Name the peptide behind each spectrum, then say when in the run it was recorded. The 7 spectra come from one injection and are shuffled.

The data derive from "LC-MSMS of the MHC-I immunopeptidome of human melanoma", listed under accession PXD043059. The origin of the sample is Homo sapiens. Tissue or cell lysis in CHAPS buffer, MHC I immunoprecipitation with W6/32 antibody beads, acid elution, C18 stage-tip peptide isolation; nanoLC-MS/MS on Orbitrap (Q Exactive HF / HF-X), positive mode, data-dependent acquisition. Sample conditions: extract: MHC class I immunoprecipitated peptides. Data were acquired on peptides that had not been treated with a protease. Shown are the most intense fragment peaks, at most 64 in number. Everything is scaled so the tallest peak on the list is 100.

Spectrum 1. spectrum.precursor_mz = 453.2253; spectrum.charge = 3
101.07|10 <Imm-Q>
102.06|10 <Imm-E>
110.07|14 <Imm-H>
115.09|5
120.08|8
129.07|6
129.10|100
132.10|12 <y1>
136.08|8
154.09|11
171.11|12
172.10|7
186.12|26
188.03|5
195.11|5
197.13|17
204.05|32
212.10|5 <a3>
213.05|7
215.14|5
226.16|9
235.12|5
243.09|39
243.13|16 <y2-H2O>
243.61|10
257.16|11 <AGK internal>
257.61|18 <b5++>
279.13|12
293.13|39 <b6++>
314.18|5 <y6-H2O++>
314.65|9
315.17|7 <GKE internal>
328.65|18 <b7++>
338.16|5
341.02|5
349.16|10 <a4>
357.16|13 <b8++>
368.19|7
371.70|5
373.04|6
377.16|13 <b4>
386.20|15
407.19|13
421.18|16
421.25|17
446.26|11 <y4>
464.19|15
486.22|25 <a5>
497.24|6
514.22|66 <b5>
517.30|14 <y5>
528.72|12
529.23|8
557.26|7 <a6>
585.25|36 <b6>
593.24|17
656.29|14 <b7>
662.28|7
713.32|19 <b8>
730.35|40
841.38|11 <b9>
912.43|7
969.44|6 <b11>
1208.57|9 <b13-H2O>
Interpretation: (-17.03)-QGAHHAAGQAGKEL, probability 99%
RT: 27.5 min

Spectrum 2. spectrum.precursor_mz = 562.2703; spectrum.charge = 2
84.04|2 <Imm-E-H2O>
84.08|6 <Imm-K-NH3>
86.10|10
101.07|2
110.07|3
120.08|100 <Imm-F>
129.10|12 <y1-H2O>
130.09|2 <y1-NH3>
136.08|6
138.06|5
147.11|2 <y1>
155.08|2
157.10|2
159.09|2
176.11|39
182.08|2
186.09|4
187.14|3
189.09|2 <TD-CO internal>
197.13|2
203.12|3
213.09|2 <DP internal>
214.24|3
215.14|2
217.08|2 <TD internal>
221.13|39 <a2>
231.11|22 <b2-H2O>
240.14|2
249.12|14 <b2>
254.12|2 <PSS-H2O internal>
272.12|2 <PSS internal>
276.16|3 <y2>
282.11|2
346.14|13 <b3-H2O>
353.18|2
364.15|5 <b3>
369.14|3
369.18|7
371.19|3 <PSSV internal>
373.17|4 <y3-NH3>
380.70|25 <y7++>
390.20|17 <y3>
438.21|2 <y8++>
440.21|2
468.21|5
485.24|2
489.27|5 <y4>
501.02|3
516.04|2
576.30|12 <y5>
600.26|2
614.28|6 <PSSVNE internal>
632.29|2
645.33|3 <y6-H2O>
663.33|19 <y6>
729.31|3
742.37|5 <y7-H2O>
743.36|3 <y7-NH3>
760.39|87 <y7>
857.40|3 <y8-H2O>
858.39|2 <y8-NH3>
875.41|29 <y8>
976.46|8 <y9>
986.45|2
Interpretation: FTDPSSVNEK, probability 99%
RT: 37.1 min

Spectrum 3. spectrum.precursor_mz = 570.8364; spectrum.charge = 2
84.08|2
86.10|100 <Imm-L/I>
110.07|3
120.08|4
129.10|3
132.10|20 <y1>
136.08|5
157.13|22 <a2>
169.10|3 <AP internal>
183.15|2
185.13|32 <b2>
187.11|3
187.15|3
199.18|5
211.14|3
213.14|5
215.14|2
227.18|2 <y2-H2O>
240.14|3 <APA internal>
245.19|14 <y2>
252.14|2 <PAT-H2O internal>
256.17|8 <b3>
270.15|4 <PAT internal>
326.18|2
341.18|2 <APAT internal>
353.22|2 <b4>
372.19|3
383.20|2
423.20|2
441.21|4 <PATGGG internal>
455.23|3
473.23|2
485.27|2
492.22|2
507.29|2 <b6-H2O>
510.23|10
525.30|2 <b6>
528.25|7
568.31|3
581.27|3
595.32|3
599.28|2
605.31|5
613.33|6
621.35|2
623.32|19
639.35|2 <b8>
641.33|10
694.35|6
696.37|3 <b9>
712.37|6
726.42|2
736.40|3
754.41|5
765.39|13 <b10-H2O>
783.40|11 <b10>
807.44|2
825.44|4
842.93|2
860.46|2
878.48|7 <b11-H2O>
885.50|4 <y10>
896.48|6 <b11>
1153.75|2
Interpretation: ALAPATGGGSLLL, probability 99%
RT: 91.2 min

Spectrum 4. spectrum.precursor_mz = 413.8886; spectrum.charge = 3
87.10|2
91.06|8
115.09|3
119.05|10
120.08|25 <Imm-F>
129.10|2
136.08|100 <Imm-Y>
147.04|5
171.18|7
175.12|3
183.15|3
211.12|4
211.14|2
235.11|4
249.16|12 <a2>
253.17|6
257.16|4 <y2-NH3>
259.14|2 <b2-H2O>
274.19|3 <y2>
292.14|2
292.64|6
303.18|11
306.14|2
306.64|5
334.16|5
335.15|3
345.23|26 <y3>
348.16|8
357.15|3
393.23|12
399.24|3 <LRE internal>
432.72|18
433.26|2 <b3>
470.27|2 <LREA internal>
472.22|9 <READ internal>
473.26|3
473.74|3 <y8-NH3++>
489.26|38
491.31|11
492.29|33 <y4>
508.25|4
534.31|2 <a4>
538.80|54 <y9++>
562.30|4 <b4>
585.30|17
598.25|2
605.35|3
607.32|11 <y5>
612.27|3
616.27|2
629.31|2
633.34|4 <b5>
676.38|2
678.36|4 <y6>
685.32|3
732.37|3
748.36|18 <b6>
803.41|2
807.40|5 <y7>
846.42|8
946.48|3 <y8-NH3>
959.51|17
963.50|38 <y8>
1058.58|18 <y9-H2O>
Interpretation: YLREADFARV, probability 99%
RT: 57.3 min

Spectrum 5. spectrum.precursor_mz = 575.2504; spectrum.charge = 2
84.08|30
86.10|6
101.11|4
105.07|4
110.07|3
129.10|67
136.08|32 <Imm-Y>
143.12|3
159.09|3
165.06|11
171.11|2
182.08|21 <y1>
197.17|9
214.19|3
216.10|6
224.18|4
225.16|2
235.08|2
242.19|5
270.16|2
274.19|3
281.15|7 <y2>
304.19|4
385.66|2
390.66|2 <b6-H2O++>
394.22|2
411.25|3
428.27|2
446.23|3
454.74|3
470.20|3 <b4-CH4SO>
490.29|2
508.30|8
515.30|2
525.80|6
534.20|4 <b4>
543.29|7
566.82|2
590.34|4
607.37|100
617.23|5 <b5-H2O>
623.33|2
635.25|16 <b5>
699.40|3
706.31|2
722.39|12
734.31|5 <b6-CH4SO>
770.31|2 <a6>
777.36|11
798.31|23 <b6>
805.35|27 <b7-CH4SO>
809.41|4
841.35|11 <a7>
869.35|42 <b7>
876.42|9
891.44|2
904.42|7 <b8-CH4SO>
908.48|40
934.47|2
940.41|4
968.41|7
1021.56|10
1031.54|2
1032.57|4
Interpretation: RM(+15.99)DDTYAVY, probability 99%
Another precursor seems to contribute: KIWDPVHRV, charge 2, m/z 575.33; its peaks: b2 (242.19) | y2 (274.19) | y3 (411.25) | b3 (428.27) | b4 (543.29) | y5 (607.37) | y6 (722.39) | y7 (908.48) | y8 (1021.56) | b8 (1032.57)
RT: 48.6 min

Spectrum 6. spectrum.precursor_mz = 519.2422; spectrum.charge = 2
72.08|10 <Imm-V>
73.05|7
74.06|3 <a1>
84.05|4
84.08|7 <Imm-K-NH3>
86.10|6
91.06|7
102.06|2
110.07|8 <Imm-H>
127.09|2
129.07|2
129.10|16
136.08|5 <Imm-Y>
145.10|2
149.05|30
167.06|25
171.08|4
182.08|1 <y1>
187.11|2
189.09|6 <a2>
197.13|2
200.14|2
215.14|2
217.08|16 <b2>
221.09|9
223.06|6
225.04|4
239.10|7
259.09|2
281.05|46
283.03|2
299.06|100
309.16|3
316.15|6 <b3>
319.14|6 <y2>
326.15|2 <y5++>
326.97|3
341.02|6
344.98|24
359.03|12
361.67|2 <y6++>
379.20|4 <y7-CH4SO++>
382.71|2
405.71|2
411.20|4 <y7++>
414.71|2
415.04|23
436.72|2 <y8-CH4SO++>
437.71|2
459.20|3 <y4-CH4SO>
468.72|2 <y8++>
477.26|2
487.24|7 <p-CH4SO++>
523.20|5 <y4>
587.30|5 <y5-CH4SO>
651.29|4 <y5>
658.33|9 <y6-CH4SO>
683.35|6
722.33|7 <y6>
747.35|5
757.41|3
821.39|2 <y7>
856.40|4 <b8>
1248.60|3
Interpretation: TDVAKGM(+15.99)HY, probability 99%
RT: 25.6 min

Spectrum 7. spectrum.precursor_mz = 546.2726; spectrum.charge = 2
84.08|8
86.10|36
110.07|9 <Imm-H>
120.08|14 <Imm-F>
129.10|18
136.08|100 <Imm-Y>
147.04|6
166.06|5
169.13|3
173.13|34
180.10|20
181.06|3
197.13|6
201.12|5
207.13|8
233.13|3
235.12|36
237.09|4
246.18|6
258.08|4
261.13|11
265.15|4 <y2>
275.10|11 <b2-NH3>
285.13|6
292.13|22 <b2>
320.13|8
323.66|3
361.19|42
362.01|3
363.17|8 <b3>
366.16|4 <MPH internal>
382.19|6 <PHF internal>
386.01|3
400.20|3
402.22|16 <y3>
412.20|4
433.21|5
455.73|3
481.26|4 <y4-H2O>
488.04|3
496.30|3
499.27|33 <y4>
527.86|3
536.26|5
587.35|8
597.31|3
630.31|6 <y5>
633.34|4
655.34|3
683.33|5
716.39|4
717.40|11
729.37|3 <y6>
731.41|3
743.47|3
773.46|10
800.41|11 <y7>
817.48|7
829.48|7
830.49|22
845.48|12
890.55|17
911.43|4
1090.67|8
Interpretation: YQAVMPHFV, probability 99%
RT: 75.3 min